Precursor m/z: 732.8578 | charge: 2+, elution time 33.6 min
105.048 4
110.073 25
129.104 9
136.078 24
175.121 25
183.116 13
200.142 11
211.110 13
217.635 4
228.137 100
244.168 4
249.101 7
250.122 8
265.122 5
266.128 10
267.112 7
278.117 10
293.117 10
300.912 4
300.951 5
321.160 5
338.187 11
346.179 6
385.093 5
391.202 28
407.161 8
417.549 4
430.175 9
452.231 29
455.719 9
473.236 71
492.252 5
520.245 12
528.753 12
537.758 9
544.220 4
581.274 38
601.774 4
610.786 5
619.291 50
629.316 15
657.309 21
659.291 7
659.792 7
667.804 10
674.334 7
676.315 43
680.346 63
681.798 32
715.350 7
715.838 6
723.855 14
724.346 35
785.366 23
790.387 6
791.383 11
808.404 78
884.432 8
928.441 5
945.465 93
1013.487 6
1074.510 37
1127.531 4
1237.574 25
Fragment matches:
110.073	immonium H
136.078	immonium Y
175.121	y_1
200.142	a_2
211.110	b_2-NH3
228.137	b_2
249.101	int(EH-H2O)
250.122	int(NY-CO)
265.122	int(YE-CO)
266.128	int(HQ)
267.112	int(EH)
278.117	int(NY)
293.117	int(YE)
321.160	y_2-NH3
338.187	y_2
391.202	b_3
407.161	int(NYE)
430.175	int(YEH)
452.231	y_3
473.236	y_7 2+
492.252	a_4
520.245	b_4
528.753	y_8-H2O 2+
537.758	y_8 2+
544.220	int(NYEH)
581.274	y_4
619.291	y_9 2+
629.316	a_5
657.309	b_5
667.804	y_10-NH3 2+
676.315	y_10 2+
680.346	y_5
723.855	precursor-H2O 2+
724.346	precursor-NH3 2+
785.366	b_6
790.387	y_6-H2O
791.383	y_6-NH3
808.404	y_6
884.432	b_7
928.441	y_7-NH3
945.465	y_7
1013.487	b_8
1074.510	y_8
1127.531	b_9
1237.574	y_9
Shortlist:
1. LNYEHQVENYR | 0.99
Modifications: none; Formula: C64H93N19O21; Precursor error: +14.8 ppm; Bond coverage: 10 of 10; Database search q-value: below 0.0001; Residues the ladder does not order: none

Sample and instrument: Conditions of this sample: material: bacterial cells; medium: meat simulation medium; time: exponential growth phase. Proteins were proteolysed with trypsin. Mass spectrometer: Q Exactive HF-X. Fragmentation method: HCD.